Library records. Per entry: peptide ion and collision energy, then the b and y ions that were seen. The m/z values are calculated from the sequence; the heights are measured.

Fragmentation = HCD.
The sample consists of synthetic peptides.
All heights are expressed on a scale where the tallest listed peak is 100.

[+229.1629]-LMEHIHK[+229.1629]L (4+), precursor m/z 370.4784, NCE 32
```text
1) (132.10, 15) "y1"
2) (292.86, 4) "y5 3+"
3) (313.71, 26) "y3 2+"
4) (330.85, 14) "b6 3+"
5) (335.87, 1) "y6 3+"
6) (343.25, 100) "b1"
7) (370.26, 10) "y4 2+"
8) (370.70, 52) "b4 2+"
9) (427.24, 7) "b5 2+"
10) (438.78, 13) "y5 2+"
11) (449.94, 9) "b7 3+"
12) (474.29, 42) "b2"
13) (489.36, 54) "y2"
14) (495.77, 6) "b6 2+"
15) (503.31, 5) "y6 2+"
16) (568.83, 2) "y7 2+"
17) (603.34, 53) "b3"
18) (626.42, 41) "y3"
19) (739.50, 9) "y4"
20) (740.40, 28) "b4"
21) (853.48, 12) "b5"
```

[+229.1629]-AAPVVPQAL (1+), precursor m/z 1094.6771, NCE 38
```text
1) (132.10, 1) "y1"
2) (301.21, 48) "b1"
3) (331.20, 2) "y3"
4) (372.24, 89) "b2"
5) (428.25, 16) "y4"
6) (469.30, 30) "b3"
7) (527.32, 2) "y5"
8) (568.37, 100) "b4"
9) (667.43, 32) "b5"
10) (892.55, 2) "b7"
```

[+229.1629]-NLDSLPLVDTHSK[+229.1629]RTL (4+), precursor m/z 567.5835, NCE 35
```text
1) (344.21, 6) "b1"
2) (417.27, 2) "y5 2+"
3) (429.25, 1) "y9 3+"
4) (457.30, 10) "b2"
5) (466.95, 2) "y10 3+"
6) (485.80, 5) "y6 2+"
7) (499.30, 20) "y11 3+"
8) (536.33, 35) "y7 2+"
9) (572.32, 37) "b3"
10) (593.84, 25) "y8 2+"
11) (643.37, 58) "y9 2+"
12) (659.36, 74) "b4"
13) (699.92, 36) "y10 2+"
14) (748.44, 100) "y11 2+"
15) (772.44, 27) "b5"
16) (804.99, 1) "y12 2+"
17) (833.54, 1) "y5"
18) (982.58, 1) "b7"
```

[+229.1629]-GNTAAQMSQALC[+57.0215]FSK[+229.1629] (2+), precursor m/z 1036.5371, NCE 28
```text
1) (287.19, 12) "b1"
2) (376.28, 100) "y1"
3) (401.23, 28) "b2"
4) (463.31, 70) "y2"
5) (502.28, 53) "b3"
6) (573.32, 84) "b4"
7) (610.38, 64) "y3"
8) (644.36, 84) "b5"
9) (770.41, 78) "y4"
10) (772.42, 85) "b6"
11) (883.49, 57) "y5"
12) (903.46, 68) "b7"
13) (954.53, 61) "y6"
14) (990.49, 34) "b8"
15) (1082.59, 40) "y7"
16) (1118.55, 31) "b9"
17) (1169.62, 66) "y8"
18) (1189.58, 41) "b10"
19) (1300.66, 37) "y9"
20) (1302.67, 28) "b11"
21) (1428.72, 25) "y10"
22) (1499.75, 22) "y11"
```